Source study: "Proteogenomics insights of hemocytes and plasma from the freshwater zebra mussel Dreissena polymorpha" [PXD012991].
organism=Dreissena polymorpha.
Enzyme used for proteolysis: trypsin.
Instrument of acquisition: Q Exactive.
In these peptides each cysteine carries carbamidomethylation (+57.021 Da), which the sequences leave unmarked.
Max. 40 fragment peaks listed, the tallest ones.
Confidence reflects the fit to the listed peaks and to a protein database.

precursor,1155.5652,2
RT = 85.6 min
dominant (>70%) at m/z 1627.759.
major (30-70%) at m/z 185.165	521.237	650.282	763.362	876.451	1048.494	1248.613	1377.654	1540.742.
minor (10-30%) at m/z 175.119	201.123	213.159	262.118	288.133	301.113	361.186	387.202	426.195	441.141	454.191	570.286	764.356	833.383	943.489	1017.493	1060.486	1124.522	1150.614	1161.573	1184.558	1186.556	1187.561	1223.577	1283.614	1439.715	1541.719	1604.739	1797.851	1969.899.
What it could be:
- VIQGDGISYESLGDILENMEK (confidence 0.99)
Formula: C99H160N24O37S
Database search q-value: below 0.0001
Species: Dreissena polymorpha
Fragment annotation: {"y14": 1627.759, "y11": 1248.613, "y9": 1048.494, "y6": 763.362, "y5": 650.282, "a2": 185.165, "y4": 521.237, "y12": 1377.654, "y7": 876.451, "internal QGD": 301.113, "y10": 1161.573, "y16": 1797.851, "y18": 1969.899, "b2": 213.159, "internal IS": 201.123, "b6": 570.286}